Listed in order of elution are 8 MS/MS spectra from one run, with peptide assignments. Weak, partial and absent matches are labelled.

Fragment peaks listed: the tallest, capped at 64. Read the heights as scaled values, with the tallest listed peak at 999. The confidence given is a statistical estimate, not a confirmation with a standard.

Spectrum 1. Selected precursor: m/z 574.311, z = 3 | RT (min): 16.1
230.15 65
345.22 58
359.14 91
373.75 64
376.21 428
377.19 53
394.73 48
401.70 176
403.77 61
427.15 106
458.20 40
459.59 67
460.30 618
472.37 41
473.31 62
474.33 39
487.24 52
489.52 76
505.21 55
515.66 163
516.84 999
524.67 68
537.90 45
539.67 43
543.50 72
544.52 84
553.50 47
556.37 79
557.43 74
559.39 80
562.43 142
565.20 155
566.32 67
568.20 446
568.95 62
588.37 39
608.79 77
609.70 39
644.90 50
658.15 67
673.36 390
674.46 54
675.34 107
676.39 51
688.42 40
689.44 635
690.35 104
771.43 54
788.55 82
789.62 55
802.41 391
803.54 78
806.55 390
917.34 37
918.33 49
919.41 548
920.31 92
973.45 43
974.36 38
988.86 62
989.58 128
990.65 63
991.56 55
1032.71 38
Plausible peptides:
* (+229.16)-QETSMILD(-18.01)SEK(+229.16) | low
* (+229.16)-QETSMILDS(-18.01)EK(+229.16) | low
Measured neutral mass: 1719.911 Da
Annotated peaks, taking the likeliest candidate: y1 (376.21) | y2 (505.21) | y4 (689.44) | y5 (802.41) | y5++ (401.70) | y6++ (458.20) | b3 (588.37) | b4 (675.34) | b5++ (403.77) | b6 (919.41) | b6++ (460.30) | b7++ (516.84) | b8++ (565.20) | b10++ (673.36) | y1-NH3 (359.14) | parent-H2O+++ (568.20) | y1 M+1 (377.19) | b4 M+1 (676.39) | y4 M+1 (690.35) | y5 M+1 (803.54) | b6 M+1 (920.31)

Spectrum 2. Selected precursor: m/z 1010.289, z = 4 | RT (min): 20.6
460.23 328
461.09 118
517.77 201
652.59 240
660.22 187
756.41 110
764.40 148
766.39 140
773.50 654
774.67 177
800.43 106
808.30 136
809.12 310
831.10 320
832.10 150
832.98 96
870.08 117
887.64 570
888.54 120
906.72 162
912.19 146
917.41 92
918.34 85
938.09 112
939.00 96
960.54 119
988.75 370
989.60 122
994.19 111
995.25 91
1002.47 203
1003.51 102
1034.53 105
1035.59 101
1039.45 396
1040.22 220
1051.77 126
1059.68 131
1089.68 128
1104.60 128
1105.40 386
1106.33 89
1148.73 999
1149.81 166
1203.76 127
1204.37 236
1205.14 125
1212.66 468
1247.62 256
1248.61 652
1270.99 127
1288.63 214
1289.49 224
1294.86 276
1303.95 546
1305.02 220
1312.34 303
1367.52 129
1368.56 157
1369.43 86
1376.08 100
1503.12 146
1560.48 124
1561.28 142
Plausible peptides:
* (+229.16)-NTNTINN(+0.98)GTQQQAQSMTTTIK(+229.16)PGDDWK(+229.16)K(+229.16) | very low
* (+229.16)-NTNTIN(+0.98)NGTQQQAQSMTTTIK(+229.16)PGDDWK(+229.16)K(+229.16) | very low
* (+229.16)-N(+0.98)TNTINNGTQQQAQSMTTTIK(+229.16)PGDDWK(+229.16)K(+229.16) | very low
* (+229.16)-NTN(+0.98)TINNGTQQQAQSMTTTIK(+229.16)PGDDWK(+229.16)K(+229.16) | very low
Measured neutral mass: 4037.127 Da
Annotated peaks, taking the likeliest candidate: y3++ (460.23) | y4 (1034.53) | y7 (1303.95) | y7++ (652.59) | y8++ (831.10) | y10++ (938.09) | y11++ (988.75) | y12++ (1039.45) | y15++ (1212.66) | y16++ (1247.62) | y18++ (1376.08) | y19+++ (960.54) | y20+++ (994.19) | b4 (660.22) | b5 (773.50) | b7 (1002.47) | b8 (1059.68) | b10 (1288.63) | b21++ (1368.56) | b24++ (1503.12) | b25++ (1560.48) | b5-NH3 (756.41) | b6 or y9++ (887.64) | b5 M+1 (774.67) | b7 M+1 (1003.51) | y7 M+1 (1305.02)

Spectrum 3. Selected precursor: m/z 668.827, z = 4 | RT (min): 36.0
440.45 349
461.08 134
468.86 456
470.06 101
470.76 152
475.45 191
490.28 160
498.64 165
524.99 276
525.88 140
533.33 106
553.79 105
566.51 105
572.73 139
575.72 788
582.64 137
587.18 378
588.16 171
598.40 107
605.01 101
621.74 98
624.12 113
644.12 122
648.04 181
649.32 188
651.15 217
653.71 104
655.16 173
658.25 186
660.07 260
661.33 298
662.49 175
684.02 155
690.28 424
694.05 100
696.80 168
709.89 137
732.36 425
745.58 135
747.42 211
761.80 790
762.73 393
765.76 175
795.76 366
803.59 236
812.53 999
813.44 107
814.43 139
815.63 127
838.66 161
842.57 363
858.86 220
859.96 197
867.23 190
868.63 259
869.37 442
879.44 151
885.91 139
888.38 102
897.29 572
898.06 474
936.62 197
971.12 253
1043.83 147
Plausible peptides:
* (+229.16)-NVMSAFGLTD(-18.01)DQVSGPPSAPAEDR | very low
* (+229.16)-NVMSAFGLTDDQVS(-18.01)GPPSAPAEDR | very low
* (+229.16)-NVMSAFGLT(-18.01)DDQVSGPPSAPAEDR | very low
* (+229.16)-NVMSAFGLTDD(-18.01)QVSGPPSAPAEDR | very low
Measured neutral mass: 2671.279 Da
Annotated peaks, taking the likeliest candidate: y4 (490.28) | y5 (587.18) | y6 (658.25) | y8 (842.57) | y15++ (761.80) | y16++ (812.53) | y17++ (869.37) | y18++ (897.29) | y19++ (971.12) | b4 (661.33) | b5 (732.36) | b6 (879.44) | b13++ (795.76) | b19++ (1043.83) | y5 M+1 (588.16)

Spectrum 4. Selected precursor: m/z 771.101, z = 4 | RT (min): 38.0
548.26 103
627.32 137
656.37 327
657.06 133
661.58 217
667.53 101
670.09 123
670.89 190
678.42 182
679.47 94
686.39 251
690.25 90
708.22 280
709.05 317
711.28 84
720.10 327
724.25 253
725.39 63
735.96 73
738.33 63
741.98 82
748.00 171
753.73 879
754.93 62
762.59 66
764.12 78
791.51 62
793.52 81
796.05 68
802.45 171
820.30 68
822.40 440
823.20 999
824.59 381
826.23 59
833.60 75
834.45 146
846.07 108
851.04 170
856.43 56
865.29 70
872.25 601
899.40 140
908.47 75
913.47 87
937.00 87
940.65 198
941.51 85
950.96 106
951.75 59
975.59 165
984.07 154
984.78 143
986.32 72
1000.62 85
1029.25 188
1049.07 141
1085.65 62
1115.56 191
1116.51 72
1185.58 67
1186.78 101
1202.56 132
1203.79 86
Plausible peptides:
* (+229.16)-EYWDYESHVVEWGNQDDYQLVR plus a sodium ion in place of a proton (+21.982 Da), site not determined | fairly high
Measured neutral mass: 3080.375 Da
Annotated peaks: y5 (678.42) | y6 (793.52) | y13++ (822.40) | y14++ (872.25) | y15++ (940.65) | y16++ (984.07) | y16+++ (656.37) | y18+++ (753.73) | y21+++ (908.47) | b4 (823.20) | b5 (986.32) | b6 (1115.56) | b9++ (720.10) | b3-H2O (690.25) | b3 or y11++ (708.22) | b7 or b17++ (1202.56) | y5 M+1 (679.47) | b6 M+1 (1116.51)

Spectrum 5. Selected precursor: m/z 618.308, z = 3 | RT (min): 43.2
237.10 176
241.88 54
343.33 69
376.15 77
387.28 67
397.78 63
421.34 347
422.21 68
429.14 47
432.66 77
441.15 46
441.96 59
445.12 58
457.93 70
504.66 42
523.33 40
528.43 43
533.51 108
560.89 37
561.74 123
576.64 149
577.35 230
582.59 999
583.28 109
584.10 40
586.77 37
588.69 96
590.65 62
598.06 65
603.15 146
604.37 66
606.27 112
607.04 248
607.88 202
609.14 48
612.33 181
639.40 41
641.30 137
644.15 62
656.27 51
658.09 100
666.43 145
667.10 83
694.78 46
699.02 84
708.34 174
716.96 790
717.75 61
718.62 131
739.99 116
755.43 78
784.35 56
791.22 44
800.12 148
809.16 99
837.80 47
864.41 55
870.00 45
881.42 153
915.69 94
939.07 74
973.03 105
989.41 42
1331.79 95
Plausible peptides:
* (+229.16)-LQGINC(+57.02)GPDFTPSFA | fairly high
Formula: C80[13C]4H126N19[15N]O25S; Bond coverage: 10 of 14; Measured neutral mass: 1851.902 Da; Peptide ends: one end was not made by the enzyme; Stretches of unproven order: Q2-G3, D9-F10, P12-S13, F14-A15
Annotated peaks: y2 (237.10) | y4 (421.34) | y7 (784.35) | y8 (881.42) | b1 (343.33) | b3 (528.43) | b4 (641.30) | b5 (755.43) | b6 (915.69) | b10 (1331.79) | b10++ (666.43) | b11++ (716.96) | b13++ (809.16) | b13-H2O++ (800.12) | parent-H2O+++ (612.33) | y4 M+1 (422.21)

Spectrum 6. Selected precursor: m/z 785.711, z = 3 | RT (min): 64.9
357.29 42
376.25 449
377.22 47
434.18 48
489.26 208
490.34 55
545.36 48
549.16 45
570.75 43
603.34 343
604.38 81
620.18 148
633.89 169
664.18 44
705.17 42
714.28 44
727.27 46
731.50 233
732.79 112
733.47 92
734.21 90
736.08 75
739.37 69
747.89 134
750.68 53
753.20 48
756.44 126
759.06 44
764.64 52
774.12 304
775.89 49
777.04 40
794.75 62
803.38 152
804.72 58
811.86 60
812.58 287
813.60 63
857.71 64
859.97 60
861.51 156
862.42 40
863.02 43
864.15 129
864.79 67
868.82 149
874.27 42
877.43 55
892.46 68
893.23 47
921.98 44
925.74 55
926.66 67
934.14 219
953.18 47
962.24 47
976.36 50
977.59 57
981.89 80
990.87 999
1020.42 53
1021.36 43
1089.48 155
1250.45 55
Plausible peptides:
* C(+57.02)C(+57.02)LWIQDLC(+57.02)M(+15.99)DLQNLK(+229.16) | high
Formula: C97[13C]4H164N25[15N]O30S4; Bond coverage: 11 of 15; Measured neutral mass: 2354.111 Da; Stretches of unproven order: C1-L3, C9-D11
Annotated peaks: y1 (376.25) | y2 (489.26) | y3 (603.34) | y4 (731.50) | y8++ (633.89) | y10++ (747.89) | y11++ (811.86) | y12++ (868.82) | b3 (434.18) | b4 (620.18) | b6 (861.51) | b7 (976.36) | b8 (1089.48) | b11++ (756.44) | b14++ (934.14) | b15++ (990.87) | y11-NH3++ or y11-H2O++ (803.38) | y1 M+1 (377.22) | y2 M+1 (490.34) | y3 M+1 (604.38) | b6 M+1 (862.42)

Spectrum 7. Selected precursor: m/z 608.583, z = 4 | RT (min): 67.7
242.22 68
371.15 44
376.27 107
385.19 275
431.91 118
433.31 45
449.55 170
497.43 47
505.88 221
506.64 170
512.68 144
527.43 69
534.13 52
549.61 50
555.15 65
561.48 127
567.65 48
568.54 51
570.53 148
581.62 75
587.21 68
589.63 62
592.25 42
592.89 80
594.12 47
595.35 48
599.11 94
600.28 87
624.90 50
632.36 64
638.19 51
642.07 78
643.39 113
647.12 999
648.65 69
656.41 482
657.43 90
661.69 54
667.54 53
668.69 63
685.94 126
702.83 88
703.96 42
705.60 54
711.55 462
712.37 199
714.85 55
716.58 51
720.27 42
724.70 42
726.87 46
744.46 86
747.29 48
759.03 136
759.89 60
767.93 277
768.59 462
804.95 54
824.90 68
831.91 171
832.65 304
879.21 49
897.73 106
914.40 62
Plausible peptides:
* (+229.16)-ALLELQLEPEELYQT(-18.01)FQR | medium
* (+229.16)-ALLELQLEPE(-18.01)ELYQTFQR | very low
Measured neutral mass: 2430.303 Da
Annotated peaks, taking the likeliest candidate: y10++ (647.12) | y11++ (711.55) | y12++ (767.93) | y13++ (831.91) | b3 (527.43) | b4 (656.41) | b6 (897.73) | b7++ (505.88) | b8++ (570.53) | y5-H2O (643.39) | y12-H2O++ (759.03) | b4 M+1 (657.43)

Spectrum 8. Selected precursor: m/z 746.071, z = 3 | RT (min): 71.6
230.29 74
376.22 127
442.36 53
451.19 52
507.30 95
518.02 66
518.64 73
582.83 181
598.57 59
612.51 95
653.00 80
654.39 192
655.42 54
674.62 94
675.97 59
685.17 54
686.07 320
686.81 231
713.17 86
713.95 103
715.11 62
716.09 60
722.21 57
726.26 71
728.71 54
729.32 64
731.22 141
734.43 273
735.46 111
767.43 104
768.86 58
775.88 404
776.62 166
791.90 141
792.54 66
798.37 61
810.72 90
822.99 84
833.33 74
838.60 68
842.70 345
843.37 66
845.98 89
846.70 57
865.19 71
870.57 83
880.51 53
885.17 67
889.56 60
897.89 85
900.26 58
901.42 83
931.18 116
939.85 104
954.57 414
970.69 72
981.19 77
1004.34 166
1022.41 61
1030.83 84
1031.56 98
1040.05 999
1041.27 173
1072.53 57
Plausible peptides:
* (+229.16)-VLEDVTGEEFVLFMK(+229.16) and a sodium ion in place of a proton (+21.982 Da), position not fixed by the fragments | fairly high
Measured neutral mass: 2235.191 Da
Annotated peaks: y1 (376.22) | y2 (507.30) | y3 (654.39) | y4 (767.43) | y7++ (582.83) | y9++ (675.97) | y11++ (775.88) | y12++ (833.33) | y13++ (897.89) | y14++ (954.57) | b2 (442.36) | b8 (1072.53) | b9++ (612.51) | b10++ (686.07) | b12++ (791.90) | b14++ (931.18) | y3 M+1 (655.42)

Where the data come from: This one is from Homo sapiens. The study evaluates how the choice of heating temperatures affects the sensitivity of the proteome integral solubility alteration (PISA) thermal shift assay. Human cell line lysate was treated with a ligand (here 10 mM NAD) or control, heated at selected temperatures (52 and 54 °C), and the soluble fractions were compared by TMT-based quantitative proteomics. Recorded for this sample: material: cell line lysate. Enzyme: trypsin. Spectra were recorded on Orbitrap Fusion using CID fragmentation. Fragments were measured at unit resolution, so match them within 0.5 m/z.